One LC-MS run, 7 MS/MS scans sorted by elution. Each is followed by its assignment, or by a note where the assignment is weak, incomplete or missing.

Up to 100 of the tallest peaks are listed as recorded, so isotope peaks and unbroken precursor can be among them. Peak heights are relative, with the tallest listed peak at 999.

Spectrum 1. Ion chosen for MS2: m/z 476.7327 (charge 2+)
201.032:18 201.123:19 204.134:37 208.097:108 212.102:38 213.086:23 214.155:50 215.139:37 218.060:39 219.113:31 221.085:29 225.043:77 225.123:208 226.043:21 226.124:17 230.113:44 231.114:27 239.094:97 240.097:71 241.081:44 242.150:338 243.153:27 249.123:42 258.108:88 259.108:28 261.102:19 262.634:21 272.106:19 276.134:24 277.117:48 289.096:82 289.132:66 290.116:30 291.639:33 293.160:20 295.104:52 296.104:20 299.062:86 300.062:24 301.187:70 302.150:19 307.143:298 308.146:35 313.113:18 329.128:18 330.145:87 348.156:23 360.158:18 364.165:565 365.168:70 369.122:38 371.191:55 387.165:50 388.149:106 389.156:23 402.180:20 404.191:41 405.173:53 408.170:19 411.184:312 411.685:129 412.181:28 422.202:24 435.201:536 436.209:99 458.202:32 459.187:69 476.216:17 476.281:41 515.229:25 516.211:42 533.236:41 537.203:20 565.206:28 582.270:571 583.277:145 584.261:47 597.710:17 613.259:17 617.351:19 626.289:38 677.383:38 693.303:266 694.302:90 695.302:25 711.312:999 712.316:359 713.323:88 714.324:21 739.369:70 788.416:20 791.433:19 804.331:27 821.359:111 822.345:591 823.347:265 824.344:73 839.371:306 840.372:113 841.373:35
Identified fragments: 307.143 y2 +C[Carbamidomethyl]K, 364.165 y3 +G, 435.201 y4 +A, 582.270 y5 +F, 291.639 y5++, 711.312 y6 +E, 839.371 y7 +Q, 242.150 b2 +IQ, 371.191 b3 +E, 289.132 y2-H2O, 290.116 y2-NH3, 693.303 y6-H2O, 821.359 y7-H2O, 822.345 y7-NH3, 411.184 y7-H2O++, 225.123 b2-NH3, 214.155 a2, 218.060 internal GC[Carbamidomethyl], 219.113 internal FA, 230.113 internal QE-CO, 240.097 internal QE-H2O, 249.123 internal EF-CO, 258.108 internal QE, 259.108 internal EF-H2O, 276.134 internal FAG, 277.117 internal EF, 289.096 internal AGC[Carbamidomethyl], 330.145 internal EFA-H2O, 348.156 internal EFA, 387.165 internal QEF-H2O, 405.173 internal QEF, 476.216 internal QEFA, 226.124 b2-NH3 M+1, 243.153 b2 M+1, 308.146 y2 M+1, 365.168 y3 M+1, 411.685 y7-H2O++ M+1, 436.209 y4 M+1, 583.277 y5 M+1, 694.302 y6-H2O M+1, 695.302 y6-H2O M+2, 712.316 y6 M+1, 713.323 y6 M+2, 714.324 y6 M+3, 823.347 y7-NH3 M+1, 824.344 y7-NH3 M+2, 840.372 y7 M+1, 841.373 y7 M+2
Interpretation: IQEFAGC[Carbamidomethyl]K - 0.99
Modifications: carbamidomethylation on C7; Formula: C41H65N11O13S; Mass error: +2.6 ppm; Share of listed intensity explained: 80%; Protein match: Receptor tyrosine-protein kinase erbB-2 (ERBB2, P04626); Protein positions: 361-368

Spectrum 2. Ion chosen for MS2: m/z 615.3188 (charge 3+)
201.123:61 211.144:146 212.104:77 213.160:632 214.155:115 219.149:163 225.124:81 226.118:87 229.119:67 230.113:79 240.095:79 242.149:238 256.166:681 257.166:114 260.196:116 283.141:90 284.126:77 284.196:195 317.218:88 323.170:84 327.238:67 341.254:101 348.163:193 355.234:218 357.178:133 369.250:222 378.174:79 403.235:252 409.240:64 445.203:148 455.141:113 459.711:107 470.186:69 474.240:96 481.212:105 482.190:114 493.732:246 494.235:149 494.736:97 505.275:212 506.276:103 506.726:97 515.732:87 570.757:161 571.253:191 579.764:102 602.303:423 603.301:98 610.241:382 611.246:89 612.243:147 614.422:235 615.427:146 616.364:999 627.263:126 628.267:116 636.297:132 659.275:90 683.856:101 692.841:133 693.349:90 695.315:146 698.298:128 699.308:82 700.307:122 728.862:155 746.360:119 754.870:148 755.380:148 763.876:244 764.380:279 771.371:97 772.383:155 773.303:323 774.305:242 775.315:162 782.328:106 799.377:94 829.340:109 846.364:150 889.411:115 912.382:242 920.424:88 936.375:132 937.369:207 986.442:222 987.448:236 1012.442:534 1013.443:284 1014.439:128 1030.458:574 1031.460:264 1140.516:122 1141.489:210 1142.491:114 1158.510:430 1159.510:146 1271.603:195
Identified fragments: nothing assigned
Interpretation: unidentified

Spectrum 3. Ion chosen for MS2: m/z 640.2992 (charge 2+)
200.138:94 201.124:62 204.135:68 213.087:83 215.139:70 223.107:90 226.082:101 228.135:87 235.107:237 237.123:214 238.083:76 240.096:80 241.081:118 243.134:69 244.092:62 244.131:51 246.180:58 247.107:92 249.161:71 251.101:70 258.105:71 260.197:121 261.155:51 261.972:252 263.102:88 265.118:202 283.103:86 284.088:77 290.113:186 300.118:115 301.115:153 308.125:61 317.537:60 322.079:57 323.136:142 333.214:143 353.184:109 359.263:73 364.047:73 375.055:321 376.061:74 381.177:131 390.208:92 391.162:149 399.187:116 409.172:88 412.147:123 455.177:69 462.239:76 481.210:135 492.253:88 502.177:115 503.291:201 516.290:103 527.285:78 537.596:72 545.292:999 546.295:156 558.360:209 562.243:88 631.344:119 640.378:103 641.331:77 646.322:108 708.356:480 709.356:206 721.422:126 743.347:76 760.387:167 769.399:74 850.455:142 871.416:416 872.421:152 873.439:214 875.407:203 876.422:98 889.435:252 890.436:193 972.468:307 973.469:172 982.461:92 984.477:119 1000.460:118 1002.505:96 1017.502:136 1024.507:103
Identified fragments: 246.180 y2 +VK, 333.214 y3 +S, 545.292 y5 +PD, 708.356 y6 +Y, 871.416 y7 +Y, 972.468 y8 +T, 308.125 b3 +GSY, 409.172 b4 +T, 527.285 y5-H2O, 290.113 b3-H2O, 391.162 b4-H2O, 381.177 a4, 300.118 internal PDS, 399.187 internal PDSV, 546.295 y5 M+1, 709.356 y6 M+1, 872.421 y7 M+1, 973.469 y8 M+1
Interpretation: GSYTYYPDSVK - 0.99
Modifications: none; Formula: C59H82N12O20; Mass error: +5.5 ppm; Share of listed intensity explained: 34%

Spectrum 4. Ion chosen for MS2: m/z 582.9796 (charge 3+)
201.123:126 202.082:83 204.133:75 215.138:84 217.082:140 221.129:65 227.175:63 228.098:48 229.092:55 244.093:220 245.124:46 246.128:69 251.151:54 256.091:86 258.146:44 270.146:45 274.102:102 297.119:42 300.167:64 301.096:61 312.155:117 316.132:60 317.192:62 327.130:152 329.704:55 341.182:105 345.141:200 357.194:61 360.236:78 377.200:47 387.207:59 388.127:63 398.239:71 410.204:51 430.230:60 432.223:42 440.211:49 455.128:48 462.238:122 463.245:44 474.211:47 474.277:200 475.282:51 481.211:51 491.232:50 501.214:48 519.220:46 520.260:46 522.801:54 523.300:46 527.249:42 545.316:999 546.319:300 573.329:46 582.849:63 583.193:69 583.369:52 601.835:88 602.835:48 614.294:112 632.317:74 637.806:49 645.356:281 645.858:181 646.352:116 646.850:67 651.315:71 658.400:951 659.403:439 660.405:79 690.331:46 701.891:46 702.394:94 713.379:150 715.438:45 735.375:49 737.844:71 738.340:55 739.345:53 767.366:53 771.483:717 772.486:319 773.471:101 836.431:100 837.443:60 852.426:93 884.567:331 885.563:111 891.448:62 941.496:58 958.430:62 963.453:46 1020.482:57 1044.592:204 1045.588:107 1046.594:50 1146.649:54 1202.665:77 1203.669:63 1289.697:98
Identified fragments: 360.236 y2 +K[Carbamidomethyl]R, 474.277 y3 +N, 545.316 y4 +A, 658.400 y5 +I, 329.704 y5++, 771.483 y6 +L, 884.567 y7 +L, 1044.592 y8 +C[Carbamidomethyl], 522.801 y8++, 573.329 y9++ +T, 1202.665 y10 +G, 601.835 y10++, 1289.697 y11 +S, 645.356 y11++, 701.891 y12++ +L, 244.093 b3 +AGD, 345.141 b4 +T, 327.130 b4-H2O, 440.211 b5-H2O, 527.249 b6-H2O, 958.430 b10-H2O, 201.123 internal LS, 215.138 internal TL, 217.082 internal DT, 227.175 internal LL, 256.091 internal GDT-H2O, 258.146 internal LSG, 274.102 internal GDT, 300.167 internal NK[Carbamidomethyl], 387.207 internal C[Carbamidomethyl]LL, 475.282 y3 M+1, 523.300 y8++ M+1, 546.319 y4 M+1, 645.858 y11++ M+1, 659.403 y5 M+1, 660.405 y5 M+2, 772.486 y6 M+1, 885.563 y7 M+1, 1045.588 y8 M+1, 1046.594 y8 M+2, 1203.669 y10 M+1
Interpretation: AGDTLSGTC[Carbamidomethyl]LLIANK[Carbamidomethyl]R - 0.75

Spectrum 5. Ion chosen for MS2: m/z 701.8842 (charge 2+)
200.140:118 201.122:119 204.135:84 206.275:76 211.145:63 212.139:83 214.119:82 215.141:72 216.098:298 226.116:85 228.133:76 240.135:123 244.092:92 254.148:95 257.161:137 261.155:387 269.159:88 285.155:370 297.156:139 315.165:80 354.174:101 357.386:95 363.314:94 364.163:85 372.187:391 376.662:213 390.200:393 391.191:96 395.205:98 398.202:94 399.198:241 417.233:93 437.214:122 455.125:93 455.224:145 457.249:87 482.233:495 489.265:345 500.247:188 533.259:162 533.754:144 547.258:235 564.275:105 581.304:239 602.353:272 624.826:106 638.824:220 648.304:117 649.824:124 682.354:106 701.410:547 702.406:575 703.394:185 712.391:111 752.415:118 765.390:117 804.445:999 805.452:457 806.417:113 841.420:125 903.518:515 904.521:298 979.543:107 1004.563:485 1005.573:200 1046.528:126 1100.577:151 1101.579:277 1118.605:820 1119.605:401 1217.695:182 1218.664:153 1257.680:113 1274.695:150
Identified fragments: 261.155 y2 +NK, 390.200 y3 +E, 489.265 y4 +V, 602.353 y5 +L, 804.445 y7 +TT, 903.518 y8 +V, 1004.563 y9 +T, 1118.605 y10 +N, 1274.695 y12 +GV, 285.155 b3 +[Carbamidomethyl]-AGV, 399.198 b4 +N, 500.247 b5 +T, 372.187 y3-H2O, 1101.579 y10-NH3, 1257.680 y12-NH3, 482.233 b5-H2O, 581.304 b6-H2O, 682.354 b7-H2O, 257.161 a3, 201.122 internal TV, 214.119 internal VN, 215.141 internal TL, 216.098 internal NT, 244.092 internal EN, 297.156 internal VNT-H2O, 315.165 internal VNT, 805.452 y7 M+1, 904.521 y8 M+1, 1005.573 y9 M+1, 1119.605 y10 M+1
Interpretation: [Carbamidomethyl]-AGVNTVTTLVENK - 0.75

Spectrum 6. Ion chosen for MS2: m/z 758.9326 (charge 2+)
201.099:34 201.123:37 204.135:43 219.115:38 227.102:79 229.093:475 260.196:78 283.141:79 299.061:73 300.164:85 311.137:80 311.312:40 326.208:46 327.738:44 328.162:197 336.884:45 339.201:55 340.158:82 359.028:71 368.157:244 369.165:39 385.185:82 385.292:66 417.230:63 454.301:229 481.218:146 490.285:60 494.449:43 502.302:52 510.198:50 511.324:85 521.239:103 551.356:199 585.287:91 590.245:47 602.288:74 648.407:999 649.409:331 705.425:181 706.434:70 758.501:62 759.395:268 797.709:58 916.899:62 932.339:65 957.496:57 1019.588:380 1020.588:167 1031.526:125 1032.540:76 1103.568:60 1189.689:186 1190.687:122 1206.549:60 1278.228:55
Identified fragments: 260.196 y2 +IK, 454.301 y4 +PP, 551.356 y5 +P, 648.407 y6 +P, 1019.588 y11, 1189.689 y13 +GI, 229.093 b2 +[Carbamidomethyl]-GN, 328.162 b3 +V, 385.185 b4 +G, 311.137 b3-NH3, 368.157 b4-NH3, 201.099 a2, 300.164 a3, 502.302 internal PPPPI, 649.409 y6 M+1, 1020.588 y11 M+1, 1190.687 y13 M+1
Interpretation: [Carbamidomethyl]-GNVGIGGSAVPPPPIK - 0.70

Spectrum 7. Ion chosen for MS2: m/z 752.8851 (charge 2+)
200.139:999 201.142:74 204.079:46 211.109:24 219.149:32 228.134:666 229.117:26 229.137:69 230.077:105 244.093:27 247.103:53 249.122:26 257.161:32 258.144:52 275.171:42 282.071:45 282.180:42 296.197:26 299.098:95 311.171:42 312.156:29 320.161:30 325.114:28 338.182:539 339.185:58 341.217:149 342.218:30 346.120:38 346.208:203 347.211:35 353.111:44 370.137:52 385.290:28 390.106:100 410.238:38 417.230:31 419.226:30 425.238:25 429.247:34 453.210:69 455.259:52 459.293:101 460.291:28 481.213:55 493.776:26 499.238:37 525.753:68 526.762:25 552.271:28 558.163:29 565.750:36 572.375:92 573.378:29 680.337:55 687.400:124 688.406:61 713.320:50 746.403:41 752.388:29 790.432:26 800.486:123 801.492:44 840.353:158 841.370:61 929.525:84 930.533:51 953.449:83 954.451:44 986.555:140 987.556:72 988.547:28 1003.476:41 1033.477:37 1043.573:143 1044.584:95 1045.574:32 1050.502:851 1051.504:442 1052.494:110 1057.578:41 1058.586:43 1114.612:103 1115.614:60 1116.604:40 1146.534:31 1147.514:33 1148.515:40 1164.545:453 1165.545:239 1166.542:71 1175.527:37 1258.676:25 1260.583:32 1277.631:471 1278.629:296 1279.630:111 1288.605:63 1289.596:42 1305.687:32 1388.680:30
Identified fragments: 338.182 y2 +YR, 453.210 y3 +D, 552.271 y4 +V, 680.337 y5 +Q, 953.449 y7 +LC[Carbamidomethyl], 1050.502 y8 +P, 525.753 y8++, 1164.545 y9 +N, 1277.631 y10 +L, 228.134 b2 +[Carbamidomethyl]-AV, 341.217 b3 +L, 455.259 b4 +N, 1033.477 y8-NH3, 1146.534 y9-H2O, 1147.514 y9-NH3, 200.139 a2, 201.142 a2 M+1, 229.137 b2 M+1, 339.185 y2 M+1, 342.218 b3 M+1, 954.451 y7 M+1, 1051.504 y8 M+1, 1148.515 y9-NH3 M+1, 1165.545 y9 M+1, 1166.542 y9 M+2, 1278.629 y10 M+1, 1279.630 y10 M+2
Interpretation: [Carbamidomethyl]-AVLNPLC[Carbamidomethyl]QVDYR - 0.65

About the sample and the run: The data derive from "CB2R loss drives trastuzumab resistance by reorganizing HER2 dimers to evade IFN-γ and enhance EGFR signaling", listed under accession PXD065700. The sample originates from Homo sapiens. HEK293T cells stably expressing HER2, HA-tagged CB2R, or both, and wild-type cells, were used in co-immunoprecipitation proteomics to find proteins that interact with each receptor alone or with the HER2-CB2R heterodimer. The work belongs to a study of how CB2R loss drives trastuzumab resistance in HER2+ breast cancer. Experimental condition: strain: HEK293T; material: cells; genotype: HER2 overexpression. Digestion: trypsin. Fragmentation: HCD; instrument: Q Exactive.